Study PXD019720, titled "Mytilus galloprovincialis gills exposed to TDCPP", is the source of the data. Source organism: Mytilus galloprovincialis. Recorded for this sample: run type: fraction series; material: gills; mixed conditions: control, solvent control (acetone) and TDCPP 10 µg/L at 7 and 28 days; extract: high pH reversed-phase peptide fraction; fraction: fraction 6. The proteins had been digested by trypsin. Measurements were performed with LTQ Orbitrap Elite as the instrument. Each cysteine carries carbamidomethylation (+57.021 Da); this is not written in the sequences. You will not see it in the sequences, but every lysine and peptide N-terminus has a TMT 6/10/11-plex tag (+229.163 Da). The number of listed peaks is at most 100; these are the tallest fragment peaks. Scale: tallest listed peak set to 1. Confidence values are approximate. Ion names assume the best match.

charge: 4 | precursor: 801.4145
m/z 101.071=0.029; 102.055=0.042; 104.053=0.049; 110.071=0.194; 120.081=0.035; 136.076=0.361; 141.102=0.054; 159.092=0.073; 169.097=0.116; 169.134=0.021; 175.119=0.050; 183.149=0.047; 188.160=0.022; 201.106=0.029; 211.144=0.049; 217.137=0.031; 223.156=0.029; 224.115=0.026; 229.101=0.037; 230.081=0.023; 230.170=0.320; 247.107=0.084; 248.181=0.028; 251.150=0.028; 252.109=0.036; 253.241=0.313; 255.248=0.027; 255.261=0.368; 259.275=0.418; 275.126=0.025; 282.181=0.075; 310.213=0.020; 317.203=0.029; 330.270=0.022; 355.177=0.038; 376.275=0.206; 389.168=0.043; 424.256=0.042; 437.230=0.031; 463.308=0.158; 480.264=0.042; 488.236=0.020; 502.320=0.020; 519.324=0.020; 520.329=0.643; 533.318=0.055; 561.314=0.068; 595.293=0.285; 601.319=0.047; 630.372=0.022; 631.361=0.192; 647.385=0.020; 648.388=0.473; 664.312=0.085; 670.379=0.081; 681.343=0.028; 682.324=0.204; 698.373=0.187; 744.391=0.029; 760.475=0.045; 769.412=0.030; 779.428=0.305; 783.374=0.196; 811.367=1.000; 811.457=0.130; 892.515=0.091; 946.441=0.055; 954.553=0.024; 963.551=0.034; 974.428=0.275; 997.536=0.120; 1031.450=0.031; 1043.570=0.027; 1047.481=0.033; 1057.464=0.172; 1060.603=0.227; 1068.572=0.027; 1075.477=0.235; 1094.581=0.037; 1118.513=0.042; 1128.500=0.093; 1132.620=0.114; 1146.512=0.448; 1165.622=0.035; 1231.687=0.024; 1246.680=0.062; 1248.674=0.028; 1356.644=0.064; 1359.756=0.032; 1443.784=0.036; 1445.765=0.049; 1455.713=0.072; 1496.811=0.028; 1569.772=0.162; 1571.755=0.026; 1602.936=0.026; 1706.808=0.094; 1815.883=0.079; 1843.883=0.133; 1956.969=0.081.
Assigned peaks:
101.071 → Q immonium
102.055 → E immonium
104.053 → M immonium
110.071 → H immonium
136.076 → Y immonium
141.102 → int. AP-CO
159.092 → W immonium
169.097 → int. AP
183.149 → int. PL-CO
211.144 → int. PL
223.156 → y2-H2O++
224.115 → int. NH-CO
230.170 → whole tag
251.150 → int. HI
252.109 → int. NH
275.126 → int. HH
282.181 → int. APL
310.213 → int. PLV
317.203 → b1
355.177 → int. WPA
376.275 → y1
389.168 → int. NHH
424.256 → int. PLVN
437.230 → int. HIW
463.308 → y2
480.264 → b2
488.236 → int. VNHH
502.320 → y3-H2O
520.329 → y3
561.314 → int. PLVNH
595.293 → b3
630.372 → y4-H2O
631.361 → y4-NH3
648.388 → y4
664.312 → b4-H2O
682.324 → b4
698.373 → int. PLVNHH
779.428 → y5
783.374 → a5
811.367 → b5
892.515 → y6
946.441 → a6
963.551 → y7
974.428 → b6
1043.570 → y8-NH3
1047.481 → a7
1057.464 → b7-H2O
1060.603 → y8
1075.477 → b7
1118.513 → a8
1128.500 → b8-H2O
1146.512 → b8
1246.680 → y9
1356.644 → b10
1359.756 → y10
1455.713 → b11
1496.811 → y11
1569.772 → b12
1706.808 → b13
1815.883 → a14
1843.883 → b14
1956.969 → b15
Shortlist: {"SYDSEYTAPLVNHHIWPALMQGSK": "99%"}
Mods: only the fixed ones
Calculated mass: 3201.6323 Da
Error: -1.1 ppm
Explained intensity: 77%
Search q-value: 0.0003
Protein match: Mitochondria-eating protein (MGAL_10B062351, A0A8B6E895)
Protein positions: 475-498
Neutral mass: 3201.629 Da
Residues whose order the peaks leave open: P9-L10